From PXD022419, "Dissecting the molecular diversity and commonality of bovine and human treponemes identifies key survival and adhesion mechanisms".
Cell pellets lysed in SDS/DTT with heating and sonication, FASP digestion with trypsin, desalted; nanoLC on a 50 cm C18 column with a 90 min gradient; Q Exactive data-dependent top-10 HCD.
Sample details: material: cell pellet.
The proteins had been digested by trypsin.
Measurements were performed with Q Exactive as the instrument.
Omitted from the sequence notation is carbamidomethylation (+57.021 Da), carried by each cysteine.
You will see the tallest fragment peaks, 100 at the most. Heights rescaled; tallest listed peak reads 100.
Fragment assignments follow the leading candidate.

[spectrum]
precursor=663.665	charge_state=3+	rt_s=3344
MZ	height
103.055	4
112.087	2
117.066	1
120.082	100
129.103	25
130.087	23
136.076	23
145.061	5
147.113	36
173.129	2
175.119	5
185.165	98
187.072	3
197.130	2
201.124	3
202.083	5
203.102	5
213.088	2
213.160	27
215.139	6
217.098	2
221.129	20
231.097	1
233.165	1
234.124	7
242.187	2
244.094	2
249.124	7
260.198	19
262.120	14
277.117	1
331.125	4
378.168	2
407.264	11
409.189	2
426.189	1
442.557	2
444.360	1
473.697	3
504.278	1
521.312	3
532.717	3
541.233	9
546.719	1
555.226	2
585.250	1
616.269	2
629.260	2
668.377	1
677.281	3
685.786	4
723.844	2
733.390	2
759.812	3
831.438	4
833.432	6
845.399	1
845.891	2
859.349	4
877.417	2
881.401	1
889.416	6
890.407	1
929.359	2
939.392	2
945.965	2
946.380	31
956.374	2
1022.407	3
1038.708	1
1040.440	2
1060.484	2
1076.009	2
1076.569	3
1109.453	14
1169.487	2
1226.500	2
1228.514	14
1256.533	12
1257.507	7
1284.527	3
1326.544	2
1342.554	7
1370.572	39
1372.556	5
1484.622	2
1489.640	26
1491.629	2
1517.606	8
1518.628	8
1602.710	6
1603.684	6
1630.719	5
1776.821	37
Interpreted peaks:
112.087	R-NH3 immonium
117.066	internal SG-CO
120.082	F immonium
129.103	y1-H2O
130.087	y1-NH3
136.076	Y immonium
145.061	internal SG
147.113	y1
173.129	internal LS-CO
185.165	a2
187.072	internal GE
201.124	internal LS
202.083	internal SGG
203.102	internal ET-CO
213.088	internal ET-H2O
213.160	b2
231.097	internal ET
234.124	internal FN-CO
242.187	y2-H2O
244.094	internal GGE
260.198	y2
262.120	internal FN
331.125	internal SGGE
407.264	y3
409.189	internal FNF
504.278	y4-NH3
521.312	y4
668.377	y5
831.438	y6
845.399	y14++
1776.821	y15
Proposed sequence: VLSGGETERNDYFNFLK, 99%
Modified residues: none | Molecular formula: C89H133N23O29 | Calculated mass: 1987.9640 Da | Share of listed intensity explained: 58% | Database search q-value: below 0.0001 | Neutral mass: 1987.973 Da | Residues the ladder does not order: V1-L2, G4-D11